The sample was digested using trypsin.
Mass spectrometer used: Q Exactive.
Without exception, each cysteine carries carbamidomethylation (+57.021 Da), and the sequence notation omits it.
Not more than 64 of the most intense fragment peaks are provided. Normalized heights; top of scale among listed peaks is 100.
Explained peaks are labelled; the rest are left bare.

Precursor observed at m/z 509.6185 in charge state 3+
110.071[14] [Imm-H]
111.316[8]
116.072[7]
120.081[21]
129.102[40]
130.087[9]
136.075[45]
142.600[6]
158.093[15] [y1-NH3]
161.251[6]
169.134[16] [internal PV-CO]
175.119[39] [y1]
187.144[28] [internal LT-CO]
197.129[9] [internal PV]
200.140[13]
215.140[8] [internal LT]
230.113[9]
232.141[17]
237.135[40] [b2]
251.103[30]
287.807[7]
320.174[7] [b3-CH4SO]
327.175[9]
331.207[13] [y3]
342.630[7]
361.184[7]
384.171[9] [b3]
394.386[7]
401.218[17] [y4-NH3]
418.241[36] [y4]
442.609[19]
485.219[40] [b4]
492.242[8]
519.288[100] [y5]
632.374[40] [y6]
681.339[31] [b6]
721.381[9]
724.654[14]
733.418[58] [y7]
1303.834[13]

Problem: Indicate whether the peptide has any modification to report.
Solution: Modified: yes (oxidation on M3).

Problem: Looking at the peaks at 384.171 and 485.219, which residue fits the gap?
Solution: Between the peaks lies a gap of 101.048, matching threonine (T), for which the residue mass is 101.048.

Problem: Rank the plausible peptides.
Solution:
1. VHM[Oxidation]TPVLTLTSGVR (confidence 99%)

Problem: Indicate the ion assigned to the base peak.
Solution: m/z 519.288 represents y5, namely the last 5 residues (TSGVR), charge 1+.